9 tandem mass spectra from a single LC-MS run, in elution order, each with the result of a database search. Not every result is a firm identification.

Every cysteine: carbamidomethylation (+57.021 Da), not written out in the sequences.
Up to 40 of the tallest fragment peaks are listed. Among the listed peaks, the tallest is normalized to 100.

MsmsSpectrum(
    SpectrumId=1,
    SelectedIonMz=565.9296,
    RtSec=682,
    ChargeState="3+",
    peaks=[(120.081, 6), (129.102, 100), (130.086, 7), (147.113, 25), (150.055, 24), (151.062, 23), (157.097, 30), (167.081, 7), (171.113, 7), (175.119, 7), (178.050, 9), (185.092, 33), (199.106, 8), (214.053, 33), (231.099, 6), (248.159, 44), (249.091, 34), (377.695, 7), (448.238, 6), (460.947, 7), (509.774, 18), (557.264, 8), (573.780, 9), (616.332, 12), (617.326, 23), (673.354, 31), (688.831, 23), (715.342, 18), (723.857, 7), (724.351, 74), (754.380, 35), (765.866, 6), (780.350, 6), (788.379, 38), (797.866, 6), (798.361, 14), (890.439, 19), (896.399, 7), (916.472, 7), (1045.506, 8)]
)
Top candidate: TM[Oxidation]ATETEKN[Deamidated]GPAAETK (99%)
PTMs: oxidation on M2 and deamidation on N9 | Theoretical neutral mass: 1694.7669 Da | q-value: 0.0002
Identified fragments: y1-H2O (129.102); y1-NH3 (130.086); y1 (147.113); b2-CH4SO (185.092); internal TE (231.099); y2 (248.159); b2 (249.091); y4 (448.238); y11 2+ (573.780); y6 (616.332); y7 (673.354); y13 2+ (688.831); y14-H2O 2+ (715.342); y14 2+ (724.351); y15-CH4SO 2+ (765.866); y8 (788.379); y15 2+ (797.866); y9 (916.472); y10 (1045.506)

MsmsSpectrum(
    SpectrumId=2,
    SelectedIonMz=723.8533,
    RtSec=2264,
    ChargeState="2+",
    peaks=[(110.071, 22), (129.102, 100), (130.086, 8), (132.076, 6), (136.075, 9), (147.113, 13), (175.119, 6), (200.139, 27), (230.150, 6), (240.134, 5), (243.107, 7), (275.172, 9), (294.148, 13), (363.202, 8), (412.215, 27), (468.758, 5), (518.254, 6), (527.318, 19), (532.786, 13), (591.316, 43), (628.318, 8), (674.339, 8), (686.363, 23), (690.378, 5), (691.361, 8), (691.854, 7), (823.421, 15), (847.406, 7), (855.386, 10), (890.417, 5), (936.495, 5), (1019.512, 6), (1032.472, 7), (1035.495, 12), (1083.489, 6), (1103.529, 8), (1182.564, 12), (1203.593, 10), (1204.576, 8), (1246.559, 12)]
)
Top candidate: AKYDDYVPTVM[Oxidation]K with an M+1 precursor (99%)
PTMs: oxidation on M11 | Theoretical neutral mass: 1444.6908 Da | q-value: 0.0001
Identified fragments: y1-H2O (129.102); y1-NH3 (130.086); imm. Y (136.075); y1 (147.113); b2 (200.139); y2-CH4SO (230.150); y2 (294.148); b3 (363.202); y5-CH4SO (527.318); y5 (591.316); y6 (690.378); b7 (855.386); y9 (1083.489); y10-CH4SO (1182.564); y10 (1246.559)

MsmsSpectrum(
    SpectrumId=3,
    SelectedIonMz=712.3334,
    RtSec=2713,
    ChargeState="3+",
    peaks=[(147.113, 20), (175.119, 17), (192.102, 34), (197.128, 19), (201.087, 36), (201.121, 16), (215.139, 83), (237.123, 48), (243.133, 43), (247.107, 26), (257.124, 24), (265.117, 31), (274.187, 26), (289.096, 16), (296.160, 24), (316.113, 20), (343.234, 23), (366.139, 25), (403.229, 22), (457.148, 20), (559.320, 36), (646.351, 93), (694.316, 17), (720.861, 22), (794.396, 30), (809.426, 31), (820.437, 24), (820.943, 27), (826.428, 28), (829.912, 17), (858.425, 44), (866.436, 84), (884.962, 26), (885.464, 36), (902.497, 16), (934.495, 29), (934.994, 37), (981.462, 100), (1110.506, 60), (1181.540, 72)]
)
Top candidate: EGACGAFAQYNKDQLM[Oxidation]SVK with an M+2 precursor (90%)
PTMs: oxidation on M16 | Theoretical neutral mass: 2131.9667 Da | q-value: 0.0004
Identified fragments: y1 (147.113); b5-H2O (457.148); y12 2+ (720.861); y13 2+ (794.396); y15-CH4SO 2+ (826.428); y14 2+ (829.912); y15 2+ (858.425)

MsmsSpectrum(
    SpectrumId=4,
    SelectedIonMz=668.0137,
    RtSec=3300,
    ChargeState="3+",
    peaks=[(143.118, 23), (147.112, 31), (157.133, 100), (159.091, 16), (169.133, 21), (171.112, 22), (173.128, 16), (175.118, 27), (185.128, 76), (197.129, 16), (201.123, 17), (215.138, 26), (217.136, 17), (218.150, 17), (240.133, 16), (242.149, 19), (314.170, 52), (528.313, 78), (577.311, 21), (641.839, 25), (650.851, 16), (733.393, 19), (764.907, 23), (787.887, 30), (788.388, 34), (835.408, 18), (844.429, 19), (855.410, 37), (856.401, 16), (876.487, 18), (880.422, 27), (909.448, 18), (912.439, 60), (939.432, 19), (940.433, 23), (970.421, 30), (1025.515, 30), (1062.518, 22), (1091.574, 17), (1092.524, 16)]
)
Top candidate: ALEIYEEKLGPDDPNVAK with an M+1 precursor (99%)
PTMs: none | Theoretical neutral mass: 2000.0102 Da | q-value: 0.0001
Identified fragments: internal LG-CO (143.118); y1 (147.112); a2 (157.133); internal LG (171.112); b2 (185.128); y2-NH3 (201.123); y2 (218.150); b3 (314.170); y5 (528.313); y11 2+ (577.311); y12 2+ (641.839); y14 2+ (787.887); y14 2+ isotope (788.388); y15 2+ (844.429); y8 (855.410); y9 (912.439); y10 (1025.515)

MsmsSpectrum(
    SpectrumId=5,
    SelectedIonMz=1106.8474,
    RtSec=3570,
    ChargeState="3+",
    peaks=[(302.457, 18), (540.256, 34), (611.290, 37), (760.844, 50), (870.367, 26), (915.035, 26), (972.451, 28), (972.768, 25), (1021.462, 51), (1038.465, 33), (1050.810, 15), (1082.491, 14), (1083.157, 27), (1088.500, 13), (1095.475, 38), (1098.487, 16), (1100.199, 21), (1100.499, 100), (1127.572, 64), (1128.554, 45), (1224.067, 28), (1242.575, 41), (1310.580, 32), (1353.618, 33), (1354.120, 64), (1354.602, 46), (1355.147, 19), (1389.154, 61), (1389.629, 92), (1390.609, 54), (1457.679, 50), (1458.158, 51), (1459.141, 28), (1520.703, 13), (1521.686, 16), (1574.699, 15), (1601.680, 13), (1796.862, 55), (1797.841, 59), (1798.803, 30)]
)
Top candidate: APSFHASGDVERHEPVNEDDYGQASLFWR with an M+2 precursor (70%); APSFHASGDVERHEPVN[Deamidated]EDDYGQASLFWR with an M+1 precursor (20%)
A deamidated peptide is hard to tell from a heavier isotope of the unmodified one.
Identified fragments, assuming the first: b5 (540.256); b6 (611.290); b14 2+ (760.844); b9 (870.367); y28 3+ (1082.491); b20 2+ (1095.475); b11 (1098.487); prec-NH3 3+ (1100.499); y9 (1127.572); y20 2+ (1224.067); y10 (1242.575); y23 2+ (1353.618); y23 2+ isotope (1354.120); y24 2+ (1389.154); y25 2+ (1457.679); b14 (1520.703); y27 2+ (1574.699)

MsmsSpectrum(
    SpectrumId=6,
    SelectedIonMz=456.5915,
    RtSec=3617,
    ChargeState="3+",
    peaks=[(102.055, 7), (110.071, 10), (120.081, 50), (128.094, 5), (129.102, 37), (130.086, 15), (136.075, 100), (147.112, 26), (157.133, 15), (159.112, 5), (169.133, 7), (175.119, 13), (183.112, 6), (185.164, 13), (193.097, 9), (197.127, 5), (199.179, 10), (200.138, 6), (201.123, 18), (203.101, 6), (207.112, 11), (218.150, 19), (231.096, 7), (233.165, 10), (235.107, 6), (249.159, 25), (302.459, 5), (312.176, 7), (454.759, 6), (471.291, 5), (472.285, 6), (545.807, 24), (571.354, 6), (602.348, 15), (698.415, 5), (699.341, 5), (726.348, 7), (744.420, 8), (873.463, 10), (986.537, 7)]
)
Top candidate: YLMRPVFLEAK with an M+1 precursor (90%)
PTMs: none | Theoretical neutral mass: 1365.7479 Da | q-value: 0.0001
Identified fragments: imm. E (102.055); imm. F (120.081); y1-H2O (129.102); y1-NH3 (130.086); imm. Y (136.075); y1 (147.112); internal PV-CO (169.133); internal PV (197.127); y2-H2O (200.138); y2-NH3 (201.123); y2 (218.150); a2 (249.159); y8-H2O 2+ (471.291); y9 2+ (545.807); y10 2+ (602.348)

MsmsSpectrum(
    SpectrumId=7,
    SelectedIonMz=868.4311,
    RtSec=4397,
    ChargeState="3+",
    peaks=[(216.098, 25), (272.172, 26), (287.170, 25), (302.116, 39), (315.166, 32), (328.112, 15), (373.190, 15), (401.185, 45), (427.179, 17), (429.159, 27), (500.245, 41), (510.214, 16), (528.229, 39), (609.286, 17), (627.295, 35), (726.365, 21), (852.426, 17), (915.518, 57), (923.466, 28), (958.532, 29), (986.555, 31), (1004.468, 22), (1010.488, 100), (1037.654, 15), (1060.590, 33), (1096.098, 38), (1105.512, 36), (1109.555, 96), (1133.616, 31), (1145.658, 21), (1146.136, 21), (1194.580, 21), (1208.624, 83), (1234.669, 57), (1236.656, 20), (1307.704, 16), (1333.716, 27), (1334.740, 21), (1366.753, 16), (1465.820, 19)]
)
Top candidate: SKGFCYVSLSSEEAVNEALKLDR with an M+1 precursor (50%)
Identified fragments: y8 (958.532)

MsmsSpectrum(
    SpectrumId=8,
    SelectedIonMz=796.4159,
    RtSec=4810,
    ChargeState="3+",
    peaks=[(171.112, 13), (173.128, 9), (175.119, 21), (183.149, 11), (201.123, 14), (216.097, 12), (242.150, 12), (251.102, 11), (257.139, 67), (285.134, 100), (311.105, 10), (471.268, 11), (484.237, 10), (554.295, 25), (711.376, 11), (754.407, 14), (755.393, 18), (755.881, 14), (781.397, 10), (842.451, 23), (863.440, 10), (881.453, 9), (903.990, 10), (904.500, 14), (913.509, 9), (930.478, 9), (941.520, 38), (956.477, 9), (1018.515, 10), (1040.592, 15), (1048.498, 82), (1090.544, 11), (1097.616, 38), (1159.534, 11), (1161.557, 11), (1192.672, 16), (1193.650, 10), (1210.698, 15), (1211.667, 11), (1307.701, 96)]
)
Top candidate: TTRPWSLVVGLQPDTYYYVK with an M+1 precursor (50%); TTRPWSLVVGLQ[Deamidated]PDTYYYVK (35%)
A deamidated peptide is hard to tell from a heavier isotope of the unmodified one.
Identified fragments, assuming the first: b8 2+ (471.268); y4-H2O (554.295); b7 (842.451); b8 (941.520); b9 (1040.592); y8 (1048.498); b10 (1097.616); y9-NH3 (1159.534); b11-H2O (1192.672); b11-NH3 (1193.650); b11 (1210.698)

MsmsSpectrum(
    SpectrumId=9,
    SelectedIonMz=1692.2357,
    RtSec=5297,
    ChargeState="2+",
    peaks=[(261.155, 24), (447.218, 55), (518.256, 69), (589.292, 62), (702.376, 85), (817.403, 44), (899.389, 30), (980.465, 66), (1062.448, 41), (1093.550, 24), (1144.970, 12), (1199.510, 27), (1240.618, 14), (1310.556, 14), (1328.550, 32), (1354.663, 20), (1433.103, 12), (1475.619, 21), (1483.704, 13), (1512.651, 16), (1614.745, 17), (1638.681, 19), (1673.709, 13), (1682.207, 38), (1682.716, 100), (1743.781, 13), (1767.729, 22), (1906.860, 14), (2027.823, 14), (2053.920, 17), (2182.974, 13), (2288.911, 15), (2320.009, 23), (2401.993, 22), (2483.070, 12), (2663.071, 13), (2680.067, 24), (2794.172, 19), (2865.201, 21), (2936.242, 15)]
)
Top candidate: EIDFQEHYHEFYEMENFIYDLAAGENK with an M+2 precursor (99%)
PTMs: none | Theoretical neutral mass: 3380.4608 Da | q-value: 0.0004
Identified fragments: y2 (261.155); y4 (447.218); y5 (518.256); y6 (589.292); y7 (702.376); y8 (817.403); b7 (899.389); y9 (980.465); b8 (1062.448); y10 (1093.550); b17 2+ (1144.970); b9 (1199.510); y11 (1240.618); b10 (1328.550); y12 (1354.663); b11 (1475.619); y13 (1483.704); y24 2+ (1512.651); y14 (1614.745); b12 (1638.681); prec-NH3 2+ (1682.716); y15 (1743.781); b13 (1767.729); y16 (1906.860); b15 (2027.823); y17 (2053.920); y18 (2182.974); b17 (2288.911); y19 (2320.009); b18 (2401.993); y20 (2483.070); b20-NH3 (2663.071); b20 (2680.067)

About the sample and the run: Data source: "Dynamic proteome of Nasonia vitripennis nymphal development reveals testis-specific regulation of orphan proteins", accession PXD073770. Sampled organism(s): Nasonia vitripennis. Protease: trypsin. The instrument was Q Exactive HF.